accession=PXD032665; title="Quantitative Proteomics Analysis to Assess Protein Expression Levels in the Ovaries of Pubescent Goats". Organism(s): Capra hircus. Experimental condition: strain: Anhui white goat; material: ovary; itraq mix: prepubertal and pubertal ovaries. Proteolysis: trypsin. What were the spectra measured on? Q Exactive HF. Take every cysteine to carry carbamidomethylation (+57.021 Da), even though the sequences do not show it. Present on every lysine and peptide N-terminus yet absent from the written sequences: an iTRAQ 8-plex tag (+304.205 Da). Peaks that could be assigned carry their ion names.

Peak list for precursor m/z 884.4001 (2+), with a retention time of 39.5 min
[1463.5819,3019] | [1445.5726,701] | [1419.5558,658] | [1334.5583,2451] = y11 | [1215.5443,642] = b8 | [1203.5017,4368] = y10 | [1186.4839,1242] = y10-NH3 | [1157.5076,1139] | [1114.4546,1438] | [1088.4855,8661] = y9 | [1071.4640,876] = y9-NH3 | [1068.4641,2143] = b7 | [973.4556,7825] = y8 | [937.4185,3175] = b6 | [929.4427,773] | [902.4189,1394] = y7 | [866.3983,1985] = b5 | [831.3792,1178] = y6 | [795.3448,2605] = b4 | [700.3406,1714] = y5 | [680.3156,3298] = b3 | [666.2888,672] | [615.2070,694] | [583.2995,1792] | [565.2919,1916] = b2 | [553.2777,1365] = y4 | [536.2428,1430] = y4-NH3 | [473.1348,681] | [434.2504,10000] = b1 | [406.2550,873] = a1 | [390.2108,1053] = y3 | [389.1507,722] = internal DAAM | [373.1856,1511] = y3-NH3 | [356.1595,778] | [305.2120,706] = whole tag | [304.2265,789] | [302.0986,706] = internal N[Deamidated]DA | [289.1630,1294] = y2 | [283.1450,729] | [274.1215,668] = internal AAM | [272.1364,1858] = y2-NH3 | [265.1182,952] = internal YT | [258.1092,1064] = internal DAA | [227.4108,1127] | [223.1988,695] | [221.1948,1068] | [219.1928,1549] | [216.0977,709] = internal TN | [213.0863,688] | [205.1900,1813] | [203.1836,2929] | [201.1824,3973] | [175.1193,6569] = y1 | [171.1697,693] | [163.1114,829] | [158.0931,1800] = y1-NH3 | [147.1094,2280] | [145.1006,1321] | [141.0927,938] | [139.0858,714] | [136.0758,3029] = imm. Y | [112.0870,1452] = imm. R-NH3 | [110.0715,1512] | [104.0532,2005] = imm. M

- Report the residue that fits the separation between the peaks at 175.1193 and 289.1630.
  The step is 114.0437; asparagine (N) has residue mass 114.0429 and matches it.

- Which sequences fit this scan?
  EMN[Deamidated]DAAMFYTNR (99%)

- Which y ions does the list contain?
  y1, y2, y3, y4, y5, y6, y7, y8, y9, y10 and y11.

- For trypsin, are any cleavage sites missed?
  The peptide contains none.